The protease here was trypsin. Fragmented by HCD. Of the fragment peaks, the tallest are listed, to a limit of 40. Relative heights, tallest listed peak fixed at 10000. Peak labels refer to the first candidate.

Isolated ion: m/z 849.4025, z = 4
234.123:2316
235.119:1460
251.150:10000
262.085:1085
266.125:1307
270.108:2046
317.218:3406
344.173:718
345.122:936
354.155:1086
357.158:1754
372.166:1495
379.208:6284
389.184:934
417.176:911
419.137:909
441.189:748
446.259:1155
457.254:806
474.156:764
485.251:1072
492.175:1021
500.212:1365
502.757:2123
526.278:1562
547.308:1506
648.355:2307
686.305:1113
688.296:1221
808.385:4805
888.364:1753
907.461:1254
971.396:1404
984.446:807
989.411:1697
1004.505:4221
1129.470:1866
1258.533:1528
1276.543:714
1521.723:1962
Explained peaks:
- internal HP, 235.119
- b2, 251.150
- internal C(+57.02)T, 262.085
- internal HQ, 266.125
- internal PGD, 270.108
- y3, 317.218
- internal FSH-H2O, 354.155
- internal PVC(+57.02), 357.158
- internal FSH, 372.166
- b3, 379.208
- internal PGDF, 417.176
- y4, 446.259
- internal LFSH, 485.251
- internal C(+57.02)TTE, 492.175
- y9++, 502.757
- b4, 526.278
- y5, 547.308
- y6, 648.355
- b5, 686.305
- internal PVC(+57.02)TTE, 688.296
- y7, 808.385
- b7, 888.364
- y8, 907.461
- b8-H2O, 971.396
- b8, 989.411
- y9, 1004.505
- b10-H2O, 1258.533
- b10, 1276.543
- y14, 1521.723
Possible identities:
1) LHQFC(+57.02)SDTWTILFSHPGDFTPVC(+57.02)TTELGK (almost certain)
Chemical formula: C153H224N38O46S2 | Theoretical neutral mass: 3393.5798 Da | Mass error: +0.3 ppm | Backbone bonds with an ion: 15 of 28 | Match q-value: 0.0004 | Neutral mass: 3393.581 Da